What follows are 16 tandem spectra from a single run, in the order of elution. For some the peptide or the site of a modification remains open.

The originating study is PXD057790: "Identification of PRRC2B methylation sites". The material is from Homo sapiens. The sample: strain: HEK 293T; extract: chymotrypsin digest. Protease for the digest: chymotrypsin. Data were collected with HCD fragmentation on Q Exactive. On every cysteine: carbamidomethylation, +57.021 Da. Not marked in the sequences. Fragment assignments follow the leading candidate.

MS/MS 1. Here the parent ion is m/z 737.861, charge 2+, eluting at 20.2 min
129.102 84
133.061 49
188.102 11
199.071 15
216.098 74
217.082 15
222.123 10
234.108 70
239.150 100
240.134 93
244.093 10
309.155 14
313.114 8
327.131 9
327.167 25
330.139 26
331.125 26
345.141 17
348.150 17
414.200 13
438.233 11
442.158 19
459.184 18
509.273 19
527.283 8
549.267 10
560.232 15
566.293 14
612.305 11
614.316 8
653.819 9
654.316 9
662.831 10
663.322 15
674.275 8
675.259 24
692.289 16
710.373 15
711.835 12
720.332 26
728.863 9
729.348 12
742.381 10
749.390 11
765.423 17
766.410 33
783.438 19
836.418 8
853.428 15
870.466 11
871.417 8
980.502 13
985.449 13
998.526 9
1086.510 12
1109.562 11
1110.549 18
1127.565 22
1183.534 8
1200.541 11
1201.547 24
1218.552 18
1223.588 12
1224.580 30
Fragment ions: y1 133.06, y2-H2O 216.10, y2-NH3 217.08, y2 234.11, b2-H2O 239.15, b2-NH3 240.13, int EN 244.09, int SQE-H2O 327.13, b6-NH3++ 327.17, y3-H2O 330.14, y3-NH3 331.13, int SQE 345.14, y3 348.15, int PTQS 414.20, b4-NH3 438.23, y4-H2O 459.18, int PTQSI 527.28, b5-NH3 566.29, b11-H2O++ 612.31, int PTQSIS 614.32, b12-H2O++ 662.83, b12-NH3++ 663.32, y6-H2O 674.28, y6-NH3 675.26, y6 692.29, p-NH3++ 729.35, b7-H2O 765.42, b7-NH3 766.41, b7 783.44, b8 870.47, b9 998.53, b10-H2O 1109.56, b10-NH3 1110.55, b10 1127.57, y11-H2O 1200.54, y11 1218.55, b11-H2O 1223.59, b11-NH3 1224.58
Matches: {"QKPTQSISQENTN": "99%"}
Formula: C59H99N19O25
Stretches of unproven order: Q1-K2, P3-I7

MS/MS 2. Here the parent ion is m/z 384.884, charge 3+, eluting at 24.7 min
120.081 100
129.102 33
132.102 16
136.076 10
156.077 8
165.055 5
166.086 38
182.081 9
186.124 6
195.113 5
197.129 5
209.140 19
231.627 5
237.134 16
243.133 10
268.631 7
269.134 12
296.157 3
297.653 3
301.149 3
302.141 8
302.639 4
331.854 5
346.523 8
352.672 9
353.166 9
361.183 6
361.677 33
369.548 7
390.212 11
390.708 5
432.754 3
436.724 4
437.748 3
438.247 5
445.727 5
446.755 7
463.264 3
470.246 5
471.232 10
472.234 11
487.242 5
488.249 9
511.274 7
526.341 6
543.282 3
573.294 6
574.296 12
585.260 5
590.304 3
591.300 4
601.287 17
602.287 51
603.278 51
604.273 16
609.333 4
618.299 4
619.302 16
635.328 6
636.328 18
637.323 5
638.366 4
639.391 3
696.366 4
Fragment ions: y1 132.10, a2 209.14, b4-NH3++ 231.63, b2 237.13, y2-H2O 243.13, b5++ 297.65, b7++ 390.21, b8-H2O++ 437.75, b8++ 446.76, b9++ 511.27
Matches: {"HVKNN(deam)GKIEL": "70%", "HVKN(deam)NGKIEL": "10%"}

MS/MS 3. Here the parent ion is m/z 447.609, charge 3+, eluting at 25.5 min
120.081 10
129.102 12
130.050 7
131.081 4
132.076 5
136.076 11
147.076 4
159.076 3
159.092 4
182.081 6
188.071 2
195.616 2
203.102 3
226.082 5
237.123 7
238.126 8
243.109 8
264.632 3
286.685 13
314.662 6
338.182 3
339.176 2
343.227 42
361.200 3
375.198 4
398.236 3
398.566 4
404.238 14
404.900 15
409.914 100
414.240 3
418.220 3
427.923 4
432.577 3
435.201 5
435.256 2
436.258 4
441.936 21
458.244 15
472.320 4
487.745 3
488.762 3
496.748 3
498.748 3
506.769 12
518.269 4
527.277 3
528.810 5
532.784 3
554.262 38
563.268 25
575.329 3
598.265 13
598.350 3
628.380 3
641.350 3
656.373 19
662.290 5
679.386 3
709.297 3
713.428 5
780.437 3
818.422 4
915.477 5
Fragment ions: y6++ 343.23, b3 414.24, b7++ 435.26, p-NH3+++ 441.94, y4 472.32, y9++ 528.81, y10-NH3++ 598.35, a5 628.38, b5 656.37
Matches: {"KREIEGRAIRL": "45%"}

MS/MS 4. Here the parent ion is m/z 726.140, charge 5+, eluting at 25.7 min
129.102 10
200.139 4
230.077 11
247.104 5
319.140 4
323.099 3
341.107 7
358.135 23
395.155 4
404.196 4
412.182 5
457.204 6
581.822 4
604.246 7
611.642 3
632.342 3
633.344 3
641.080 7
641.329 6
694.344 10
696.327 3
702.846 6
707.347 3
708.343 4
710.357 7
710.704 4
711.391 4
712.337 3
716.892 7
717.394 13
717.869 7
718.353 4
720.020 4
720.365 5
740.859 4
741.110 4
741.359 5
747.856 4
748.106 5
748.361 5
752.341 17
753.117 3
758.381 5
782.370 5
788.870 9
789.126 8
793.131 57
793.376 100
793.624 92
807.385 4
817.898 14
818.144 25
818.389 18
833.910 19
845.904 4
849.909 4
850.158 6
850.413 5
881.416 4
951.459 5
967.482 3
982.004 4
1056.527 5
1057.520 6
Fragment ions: b2 230.08, y2 319.14, b3-NH3 341.11, b3 358.14, b4 457.20, y10++ 604.25, b19+++ 708.34, y13++ 752.34, b7 782.37
Matches: {"DNQVPVESPRAISRTNENDPAKHGDQHEGQHY picked at isotope +1": "50%", "DNQVPVESPRAISRTNEN(deam)DPAKHGDQHEGQHY": "5%"}

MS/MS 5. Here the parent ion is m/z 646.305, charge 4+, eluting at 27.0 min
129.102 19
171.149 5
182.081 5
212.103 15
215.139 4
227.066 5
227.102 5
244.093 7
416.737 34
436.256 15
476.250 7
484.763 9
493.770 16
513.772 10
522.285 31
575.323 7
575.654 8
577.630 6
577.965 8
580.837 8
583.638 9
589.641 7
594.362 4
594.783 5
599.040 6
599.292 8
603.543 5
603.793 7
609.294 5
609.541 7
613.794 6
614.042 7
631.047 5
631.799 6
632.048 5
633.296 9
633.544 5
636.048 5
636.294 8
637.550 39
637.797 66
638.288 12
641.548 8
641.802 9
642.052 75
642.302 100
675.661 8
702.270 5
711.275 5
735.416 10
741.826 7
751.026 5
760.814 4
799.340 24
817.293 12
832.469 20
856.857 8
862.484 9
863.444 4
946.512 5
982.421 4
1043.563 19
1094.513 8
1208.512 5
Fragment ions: y1 182.08, b2-NH3 227.07, b2 244.09, y7++ 416.74, y9-NH3++ 513.77, y9++ 522.29, y24++++ 614.04, p-H2O++++ 641.55, p-NH3++++ 641.80, p-NH3++++ 13C 642.05, p-NH3++++ 13C2 642.30, y20+++ 675.66, b15-H2O++ 711.28, y6 735.42, y22+++ 751.03, b16-H2O++ 760.81, y7 832.47, y8 946.51, y9 1043.56
Matches: {"QDSPEGPDHSSASSGVPNPPKARTY picked at isotope +1": "90%"}
Formula: C108H165N33O41
Stretches of unproven order: P4-E5, G6-V16, P20-T24

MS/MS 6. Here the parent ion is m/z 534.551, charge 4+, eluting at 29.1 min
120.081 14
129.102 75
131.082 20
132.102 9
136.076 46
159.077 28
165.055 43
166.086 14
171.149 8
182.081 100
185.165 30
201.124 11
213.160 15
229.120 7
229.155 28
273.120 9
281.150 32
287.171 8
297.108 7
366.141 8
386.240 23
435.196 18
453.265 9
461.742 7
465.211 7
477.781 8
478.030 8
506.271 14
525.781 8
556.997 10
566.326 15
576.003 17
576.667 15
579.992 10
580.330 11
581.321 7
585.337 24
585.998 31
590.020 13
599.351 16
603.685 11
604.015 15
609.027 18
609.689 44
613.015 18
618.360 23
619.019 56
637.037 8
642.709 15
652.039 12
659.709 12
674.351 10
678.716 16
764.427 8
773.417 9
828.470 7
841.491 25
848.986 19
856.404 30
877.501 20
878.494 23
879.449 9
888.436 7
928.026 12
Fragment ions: a2 131.08, imm Y 136.08, b2 159.08, y1 182.08, y2 281.15, b17+++ 586.00, b18+++ 619.02, b19+++ 652.04, y18+++ 659.71, y19+++ 678.72, b15++ 764.43, b17++ 878.49, b18++ 928.03
Matches: {"TGSSPRGSGKKKDIKDLVVY": "90%"}
Formula: C93H159N27O30
Stretches of unproven order: S3-K15, D16-L17

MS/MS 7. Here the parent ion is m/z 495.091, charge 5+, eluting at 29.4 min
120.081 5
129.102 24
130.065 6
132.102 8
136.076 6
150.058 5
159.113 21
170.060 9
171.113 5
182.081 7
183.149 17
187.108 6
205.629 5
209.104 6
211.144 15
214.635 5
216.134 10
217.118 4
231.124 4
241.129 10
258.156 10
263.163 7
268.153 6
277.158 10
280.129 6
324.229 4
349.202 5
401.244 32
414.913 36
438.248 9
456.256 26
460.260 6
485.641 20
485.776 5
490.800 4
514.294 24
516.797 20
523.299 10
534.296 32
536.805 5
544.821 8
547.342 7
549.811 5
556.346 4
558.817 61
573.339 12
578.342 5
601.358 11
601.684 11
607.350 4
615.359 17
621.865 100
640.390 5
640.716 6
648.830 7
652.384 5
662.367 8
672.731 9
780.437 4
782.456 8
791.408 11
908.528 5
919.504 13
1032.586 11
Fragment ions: y1 150.06, int IP-CO 183.15, int HA 209.10, int IP 211.14, b2-NH3 241.13, b2 258.16, b5-H2O++ 268.15, b5++ 277.16, int IPI 324.23, b9+++ 349.20, y10+++ 414.91, b4-H2O 438.25, b4 456.26, y7++ 460.26, b9-H2O++ 514.29, y8++ 516.80, b9++ 523.30, b10-H2O++ 549.81, b10++ 558.82, y9++ 573.34, b11++ 615.36, y10++ 621.87, b6 652.38, y5 662.37, y17+++ 672.73, b7 780.44, y13++ 782.46, y6 791.41, b8 908.53, y7 919.50, y8 1032.59
Matches: {"TRPTPVQKHAIPIIKEKRDLM": "99%"}
Formula: C110H191N33O29S
Stretches of unproven order: T1-R2, P3-T4, K17-L20

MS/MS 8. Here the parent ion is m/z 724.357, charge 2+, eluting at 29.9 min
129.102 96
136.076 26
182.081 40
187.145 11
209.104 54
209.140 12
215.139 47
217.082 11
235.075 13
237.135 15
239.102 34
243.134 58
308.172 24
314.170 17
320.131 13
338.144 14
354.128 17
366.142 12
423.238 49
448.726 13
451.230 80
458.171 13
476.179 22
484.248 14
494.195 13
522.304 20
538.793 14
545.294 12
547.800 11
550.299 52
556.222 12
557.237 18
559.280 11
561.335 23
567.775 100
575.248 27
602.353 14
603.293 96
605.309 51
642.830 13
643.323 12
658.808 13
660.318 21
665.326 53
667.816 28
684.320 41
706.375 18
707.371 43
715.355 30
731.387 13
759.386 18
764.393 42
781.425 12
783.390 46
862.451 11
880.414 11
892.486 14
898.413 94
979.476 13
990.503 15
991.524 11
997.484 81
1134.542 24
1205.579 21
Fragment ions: imm Y 136.08, y1 182.08, int AH 209.10, int HV-CO 209.14, a2 215.14, int TD 217.08, int HV 237.14, y2 239.10, b2 243.13, int AHV 308.17, b3 314.17, int EAH 338.14, y3 354.13, a4 423.24, b4 451.23, a5 522.30, b10-H2O++ 538.79, b10++ 547.80, b5 550.30, y5 556.22, y10++ 567.78, y11++ 603.29, b11++ 605.31, y12-H2O++ 658.81, b6 665.33, y12++ 667.82, y6 684.32, p-H2O++ 715.36, b7 764.39, y7 783.39, b8 892.49, y8 898.41, y9-H2O 979.48, y9 997.48, y10 1134.54, y11 1205.58
Matches: {"IEAHVDVKTTDGY": "99%"}
Formula: C63H98N16O23
Stretches of unproven order: none

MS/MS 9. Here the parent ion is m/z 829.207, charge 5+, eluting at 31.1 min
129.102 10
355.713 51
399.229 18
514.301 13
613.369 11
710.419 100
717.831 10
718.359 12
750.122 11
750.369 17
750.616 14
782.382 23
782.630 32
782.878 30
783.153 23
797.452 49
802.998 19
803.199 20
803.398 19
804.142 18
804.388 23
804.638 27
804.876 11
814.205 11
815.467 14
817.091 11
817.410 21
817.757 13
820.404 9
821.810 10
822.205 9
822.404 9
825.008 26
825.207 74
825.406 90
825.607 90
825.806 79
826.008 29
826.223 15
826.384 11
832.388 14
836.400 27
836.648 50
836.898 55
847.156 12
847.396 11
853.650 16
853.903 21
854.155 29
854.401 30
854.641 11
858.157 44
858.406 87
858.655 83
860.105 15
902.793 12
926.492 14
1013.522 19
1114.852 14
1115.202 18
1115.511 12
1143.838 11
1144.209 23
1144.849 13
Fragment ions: y6++ 355.71, y7++ 399.23, y4 514.30, y5 613.37, y6 710.42, y7 797.45, y34^5 803.00, y34^5 13C 803.20, y34^5 13C2 803.40, y22+++ 817.41, p-H2O^5 825.21, p-NH3^5 825.41, p-NH3^5 13C 825.61, p-NH3^5 13C2 825.81, p-NH3^5 13C3 826.01, b13-H2O++ 836.90, y8 926.49, y9 1013.52, b28+++ 1115.20, b29+++ 1144.21
Matches: {"EKRMQEIEEMEKESGPGQKRPN(deam)KQEESESPVERPL picked at isotope +2": "30%", "EKRMQEIEEMEKESGPGQKRPNKQ(deam)EESESPVERPL picked at isotope +2": "10%", "EKRMQEIEEMEKESGPGQ(deam)KRPNKQEESESPVERPL picked at isotope +2": "5%", "EKRMQ(deam)EIEEMEKESGPGQKRPNKQEESESPVERPL picked at isotope +2": "5%"}

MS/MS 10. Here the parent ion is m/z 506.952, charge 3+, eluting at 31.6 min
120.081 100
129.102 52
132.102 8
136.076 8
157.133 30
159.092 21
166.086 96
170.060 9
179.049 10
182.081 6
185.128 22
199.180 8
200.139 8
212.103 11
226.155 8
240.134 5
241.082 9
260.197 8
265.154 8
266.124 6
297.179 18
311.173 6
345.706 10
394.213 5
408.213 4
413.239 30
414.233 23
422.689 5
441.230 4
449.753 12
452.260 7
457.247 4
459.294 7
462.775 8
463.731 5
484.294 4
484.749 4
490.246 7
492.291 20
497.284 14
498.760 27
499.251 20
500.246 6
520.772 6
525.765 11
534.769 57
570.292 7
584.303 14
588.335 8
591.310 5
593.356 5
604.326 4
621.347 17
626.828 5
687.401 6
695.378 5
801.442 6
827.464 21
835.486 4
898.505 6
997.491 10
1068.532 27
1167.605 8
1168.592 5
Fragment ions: y1 132.10, y2 260.20, b2 266.12, b6++ 311.17, b3 394.21, b8-NH3++ 408.21, y9++ 449.75, b9-H2O++ 457.25, y5 459.29, b5-H2O 490.25, y10-H2O++ 497.28, y6 588.34, a6 593.36, b6-NH3 604.33, b6 621.35, y7 687.40, y8 801.44, y9 898.51
Matches: {"HQKGGIPNVEGAAKL": "90%"}
Formula: C66H111N21O20
Stretches of unproven order: H1-Q2, G4-I6, G11-A13

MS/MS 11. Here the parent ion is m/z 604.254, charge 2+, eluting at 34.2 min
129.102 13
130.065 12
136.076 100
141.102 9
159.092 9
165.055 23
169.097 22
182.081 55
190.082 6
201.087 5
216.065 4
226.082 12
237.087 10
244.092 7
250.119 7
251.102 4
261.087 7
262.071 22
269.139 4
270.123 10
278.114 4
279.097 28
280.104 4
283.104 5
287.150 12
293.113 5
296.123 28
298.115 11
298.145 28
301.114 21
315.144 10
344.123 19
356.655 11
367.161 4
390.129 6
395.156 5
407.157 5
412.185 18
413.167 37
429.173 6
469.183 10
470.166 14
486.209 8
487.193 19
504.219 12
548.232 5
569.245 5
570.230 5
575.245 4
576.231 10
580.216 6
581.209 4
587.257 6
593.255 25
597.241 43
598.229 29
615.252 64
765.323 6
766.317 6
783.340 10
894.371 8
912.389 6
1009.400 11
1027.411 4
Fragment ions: imm Y 136.08, int PA-CO 141.10, imm W 159.09, int PA 169.10, y1 182.08, int AE 201.09, int EN-H2O 226.08, int EN 244.09, y2-H2O 278.11, y2-NH3 279.10, a2 287.15, y2 296.12, b2-NH3 298.12, int N(deam)GQ 301.11, b2 315.14, y3-H2O 407.16, int PAEN 412.19, b4-H2O 469.18, b4-NH3 470.17, b4 487.19, y5-H2O 575.25, y5-NH3 576.23, a5 587.26, y5 593.26, b5-H2O 597.24, b5-NH3 598.23, b5 615.25, b7-H2O 765.32, b7-NH3 766.32, b7 783.34, b8-H2O 894.37, b8 912.39, b9-NH3 1009.40
Matches: {"QWN(deam)GQPAENY": "98%"}
Formula: C53H70N14O19
Stretches of unproven order: Q1-W2, N3-G4, P6-A7

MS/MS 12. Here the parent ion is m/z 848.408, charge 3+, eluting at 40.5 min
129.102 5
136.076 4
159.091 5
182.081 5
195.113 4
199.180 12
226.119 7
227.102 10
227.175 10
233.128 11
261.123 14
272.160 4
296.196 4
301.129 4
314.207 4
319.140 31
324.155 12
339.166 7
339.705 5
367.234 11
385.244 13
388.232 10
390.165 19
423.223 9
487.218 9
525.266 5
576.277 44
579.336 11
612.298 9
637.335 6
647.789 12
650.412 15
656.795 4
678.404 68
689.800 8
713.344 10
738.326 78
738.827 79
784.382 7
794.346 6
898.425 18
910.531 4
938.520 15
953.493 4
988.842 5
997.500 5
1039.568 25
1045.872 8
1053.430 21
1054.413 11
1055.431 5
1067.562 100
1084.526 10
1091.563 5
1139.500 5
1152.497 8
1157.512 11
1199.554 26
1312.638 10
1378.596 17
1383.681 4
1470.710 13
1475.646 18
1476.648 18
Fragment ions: imm Y 136.08, y1 182.08, int PP 195.11, int EP 227.10, int PY-CO 233.13, int PY 261.12, int VVP 296.20, y2-H2O 301.13, y2 319.14, int EPP 324.16, b6++ 339.71, int SVVV 385.24, b7++ 388.23, int PYE 390.17, int PPEV 423.22, int PYEP 487.22, b5 579.34, a6 650.41, b6 678.40, y12++ 689.80, y13++ 738.33, y13++ 13C 738.83, y6 794.35, a8 910.53, b8 938.52, a9 1039.57, y9 1053.43, b9 1067.56, y10 1152.50, y12 1378.60, y13 1475.65, y13 13C 1476.65
Matches: {"RHSVVVPYEPPEVGSDCTTIHY picked at isotope +1": "99%"}
Formula: C112H168N30O36S
Stretches of unproven order: R1-V5, P11-E12, G14-D16, C17-I20

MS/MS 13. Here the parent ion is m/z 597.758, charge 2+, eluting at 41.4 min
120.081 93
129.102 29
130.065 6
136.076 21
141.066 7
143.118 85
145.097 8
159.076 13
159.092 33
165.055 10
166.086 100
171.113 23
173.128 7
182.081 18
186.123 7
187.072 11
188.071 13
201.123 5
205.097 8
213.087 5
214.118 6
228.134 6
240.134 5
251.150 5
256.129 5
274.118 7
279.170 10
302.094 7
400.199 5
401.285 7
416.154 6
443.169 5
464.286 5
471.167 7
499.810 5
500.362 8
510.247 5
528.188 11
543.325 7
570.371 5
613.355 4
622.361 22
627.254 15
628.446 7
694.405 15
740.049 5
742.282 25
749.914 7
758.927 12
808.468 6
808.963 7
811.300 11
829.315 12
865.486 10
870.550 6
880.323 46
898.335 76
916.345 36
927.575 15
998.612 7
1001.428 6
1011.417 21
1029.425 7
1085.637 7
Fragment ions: imm F 120.08, y1 166.09, int SI-CO 173.13, int SI 201.12, y2 279.17, a4 443.17, b4 471.17, b5 528.19, b6 627.25, b7 742.28, b8-H2O 811.30, b8 829.32, b9-H2O 898.34, b9 916.35, a10 1001.43, b10-H2O 1011.42, b10 1029.43
Matches: {"SMDHGVDSSIF": "99%"}
Formula: C50H75N13O19S
Stretches of unproven order: S1-H4

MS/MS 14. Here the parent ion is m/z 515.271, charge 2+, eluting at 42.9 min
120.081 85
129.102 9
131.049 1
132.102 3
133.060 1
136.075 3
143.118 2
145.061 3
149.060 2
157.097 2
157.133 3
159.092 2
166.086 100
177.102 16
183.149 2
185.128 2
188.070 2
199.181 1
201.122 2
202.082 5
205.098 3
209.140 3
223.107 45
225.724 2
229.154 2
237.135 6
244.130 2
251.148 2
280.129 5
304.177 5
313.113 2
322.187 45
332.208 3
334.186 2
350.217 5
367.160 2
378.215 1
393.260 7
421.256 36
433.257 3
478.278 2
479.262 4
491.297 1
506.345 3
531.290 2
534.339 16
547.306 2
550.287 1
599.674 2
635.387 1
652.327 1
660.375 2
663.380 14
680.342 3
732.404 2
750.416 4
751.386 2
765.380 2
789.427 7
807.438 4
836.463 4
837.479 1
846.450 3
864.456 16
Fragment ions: imm F 120.08, int SG 145.06, a2 157.13, y1 166.09, b2 185.13, int SGG 202.08, y2-H2O 205.10, int HV-CO 209.14, y2 223.11, int HV 237.14, int LH 251.15, y3 280.13, b3-H2O 304.18, b3 322.19, int LHV 350.22, y4 367.16, a4 393.26, b4 421.26, int HVLE 479.26, a5 506.35, b5 534.34, a6 635.39, b6 663.38, b7-H2O 732.40, b7 750.42, b8-H2O 789.43, b8 807.44, a9 836.46, b9-H2O 846.45, b9 864.46
Matches: {"ALHVLESGGF": "99%"}
Formula: C47H72N12O14
Stretches of unproven order: A1-L2

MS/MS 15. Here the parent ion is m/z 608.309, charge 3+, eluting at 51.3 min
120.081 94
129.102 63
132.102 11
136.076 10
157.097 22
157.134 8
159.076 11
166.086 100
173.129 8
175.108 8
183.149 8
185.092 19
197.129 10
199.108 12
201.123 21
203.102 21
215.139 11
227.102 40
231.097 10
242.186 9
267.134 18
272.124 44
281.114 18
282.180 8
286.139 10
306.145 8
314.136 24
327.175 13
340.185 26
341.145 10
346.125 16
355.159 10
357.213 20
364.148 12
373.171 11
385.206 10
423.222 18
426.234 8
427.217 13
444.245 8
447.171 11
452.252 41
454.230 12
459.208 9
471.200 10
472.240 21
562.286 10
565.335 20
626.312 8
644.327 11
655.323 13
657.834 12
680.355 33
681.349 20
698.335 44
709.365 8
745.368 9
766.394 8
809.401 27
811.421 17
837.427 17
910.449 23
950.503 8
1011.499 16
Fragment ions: imm F 120.08, a2 129.10, b2 157.10, int SA 159.08, y1 166.09, int LS-CO 173.13, int TT-CO 175.11, int SP 185.09, int IT-H2O 197.13, int PE-CO 199.11, int LS 201.12, int TT 203.10, int IT 215.14, int PE 227.10, int TE 231.10, int IK 242.19, b3 272.12, int GDL 286.14, y3-H2O 306.15, int SPE 314.14, int PEI 340.19, int TED 346.13, a4 357.21, int GDLS 373.17, b4 385.21, int LSPE 427.22, a5 444.25, int TTED 447.17, y4 452.25, b5-H2O 454.23, int TEDI 459.21, b5 472.24, y5 565.34, y6 680.36, b7 698.34, y7 809.40, b8 811.42, y8 910.45, y9 1011.50
Matches: {"VGDLSPEITTEDIKSAF picked at isotope +1": "99%"}
Formula: C80H128N18O30
Stretches of unproven order: V1-G2, P6-E7, K14-A16

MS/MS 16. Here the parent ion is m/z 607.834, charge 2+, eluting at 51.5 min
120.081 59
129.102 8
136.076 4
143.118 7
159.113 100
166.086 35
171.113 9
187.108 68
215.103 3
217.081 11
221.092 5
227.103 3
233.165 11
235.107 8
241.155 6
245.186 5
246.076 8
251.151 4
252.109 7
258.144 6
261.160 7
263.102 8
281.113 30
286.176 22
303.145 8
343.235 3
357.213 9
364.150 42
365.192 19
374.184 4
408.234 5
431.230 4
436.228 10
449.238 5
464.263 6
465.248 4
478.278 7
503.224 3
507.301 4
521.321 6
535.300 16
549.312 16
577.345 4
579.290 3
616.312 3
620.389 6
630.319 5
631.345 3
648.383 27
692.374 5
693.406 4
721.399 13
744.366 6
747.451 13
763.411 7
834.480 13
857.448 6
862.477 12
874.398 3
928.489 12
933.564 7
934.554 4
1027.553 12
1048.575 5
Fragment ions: imm F 120.08, int VA-CO 143.12, a2 159.11, y1 166.09, int VA 171.11, b2 187.11, int VD 215.10, int HI 251.15, int NH 252.11, y2-H2O 263.10, y2 281.11, b3 286.18, b4 357.21, int INH 365.19, int AINH 436.23, int NHIV 464.26, int HIVD 465.25, int INHI 478.28, y5 630.32, a7 693.41, b7 721.40, y6 744.37, b8 834.48, y7 857.45, y8 928.49, y9 1027.55, b10 1048.58
Matches: {"SVVAINHIVDF picked at isotope +1": "99%"}
Formula: C56H88N14O16
Stretches of unproven order: S1-V2